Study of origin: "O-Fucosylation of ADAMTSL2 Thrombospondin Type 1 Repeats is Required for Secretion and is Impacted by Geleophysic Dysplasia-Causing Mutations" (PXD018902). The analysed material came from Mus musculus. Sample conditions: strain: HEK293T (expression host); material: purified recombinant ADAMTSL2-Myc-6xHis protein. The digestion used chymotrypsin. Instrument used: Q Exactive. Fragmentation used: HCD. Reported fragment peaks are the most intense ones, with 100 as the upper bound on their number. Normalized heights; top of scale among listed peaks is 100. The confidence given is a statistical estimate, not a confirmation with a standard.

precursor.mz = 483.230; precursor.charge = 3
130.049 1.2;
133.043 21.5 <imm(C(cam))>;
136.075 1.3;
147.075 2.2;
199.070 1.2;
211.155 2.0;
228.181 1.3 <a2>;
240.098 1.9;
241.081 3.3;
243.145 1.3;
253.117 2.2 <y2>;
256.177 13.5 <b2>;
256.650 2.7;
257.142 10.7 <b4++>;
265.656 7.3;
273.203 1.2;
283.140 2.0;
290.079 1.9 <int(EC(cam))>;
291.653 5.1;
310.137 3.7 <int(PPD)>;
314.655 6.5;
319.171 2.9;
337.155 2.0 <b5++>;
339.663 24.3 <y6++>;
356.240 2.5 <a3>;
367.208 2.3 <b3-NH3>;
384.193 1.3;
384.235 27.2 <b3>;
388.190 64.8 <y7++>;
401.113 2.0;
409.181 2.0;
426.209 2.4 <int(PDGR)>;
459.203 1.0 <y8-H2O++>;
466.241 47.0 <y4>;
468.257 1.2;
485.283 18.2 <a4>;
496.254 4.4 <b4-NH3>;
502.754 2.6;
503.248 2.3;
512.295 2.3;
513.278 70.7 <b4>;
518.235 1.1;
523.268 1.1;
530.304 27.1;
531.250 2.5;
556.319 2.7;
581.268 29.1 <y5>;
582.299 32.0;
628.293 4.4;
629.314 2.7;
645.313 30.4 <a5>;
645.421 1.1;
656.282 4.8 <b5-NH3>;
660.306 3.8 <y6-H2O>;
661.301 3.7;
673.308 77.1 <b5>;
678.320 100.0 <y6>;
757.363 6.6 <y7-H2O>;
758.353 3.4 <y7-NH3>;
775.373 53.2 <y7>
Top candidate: RVQEC(cam)PPDGRSF
How sure: confident
Not ruled out: none
Monoisotopic mass: 1446.6674 Da; Backbone bonds with an ion: 8 of 11; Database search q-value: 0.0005; Observed mass: 1446.668 Da; Termini: one end was not made by the enzyme; Residues the ladder does not order: R1-V2, G9-R10, S11-F12